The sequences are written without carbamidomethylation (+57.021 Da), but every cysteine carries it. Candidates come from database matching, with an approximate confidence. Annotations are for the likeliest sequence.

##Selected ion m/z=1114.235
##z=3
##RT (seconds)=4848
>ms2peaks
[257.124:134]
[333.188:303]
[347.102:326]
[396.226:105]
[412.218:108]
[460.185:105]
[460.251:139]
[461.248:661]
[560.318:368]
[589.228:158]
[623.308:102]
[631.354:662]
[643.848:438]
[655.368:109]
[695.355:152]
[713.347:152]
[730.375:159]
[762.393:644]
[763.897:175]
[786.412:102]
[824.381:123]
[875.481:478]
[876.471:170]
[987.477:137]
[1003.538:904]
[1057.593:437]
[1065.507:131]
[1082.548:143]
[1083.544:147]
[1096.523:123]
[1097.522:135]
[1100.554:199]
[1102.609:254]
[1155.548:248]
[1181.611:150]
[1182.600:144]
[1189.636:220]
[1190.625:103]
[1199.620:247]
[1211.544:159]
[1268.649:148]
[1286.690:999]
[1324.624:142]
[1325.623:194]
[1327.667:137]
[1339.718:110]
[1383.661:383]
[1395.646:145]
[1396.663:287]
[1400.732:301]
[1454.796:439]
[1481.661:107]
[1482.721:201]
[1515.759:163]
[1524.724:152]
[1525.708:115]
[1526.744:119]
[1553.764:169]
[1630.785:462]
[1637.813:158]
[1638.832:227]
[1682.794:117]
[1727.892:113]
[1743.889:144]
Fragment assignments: 333.188: y3, 461.248: y4, 560.318: y5, 631.354: y6, 762.393: y7, 875.481: y8, 1003.538: y9, 1102.609: y10, 1189.636: y11, 1286.690: y12, 643.848: y12++, 1400.732: y13, 1515.759: y14, 1630.785: y15, 730.375: b7, 987.477: b9, 1100.554: b10, 1199.620: b11, 713.347: b7-NH3, 1082.548: b10-H2O, 1083.544: b10-NH3, 1181.611: b11-H2O, 1182.600: b11-NH3, 257.124: internal QQ, 412.218: internal PSVQ
Match: SLSNTNLEQLVQQAAIDDNPSVQLMAVQSAR
Conf.: 99%
Modifications: none
Chemical formula: C139H234N42O51S
Monoisotopic mass: 3339.6729 Da
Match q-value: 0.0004
Protein's organism: Psylliodes chrysocephalus
Probable co-eluting peptide: CADLELQALDCLEAYGLDR (2+, m/z 1113.02): 347.102: b3, 460.185: b4, 460.251: y4, 589.228: b5, 1211.544: y10, 1324.624: y11

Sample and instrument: Sample species: Psylliodes chrysocephalus. Conditions of this sample: material: whole body, adult females (pool of 4). Digested with trypsin. MS instrument: Q Exactive | fragmentation: HCD.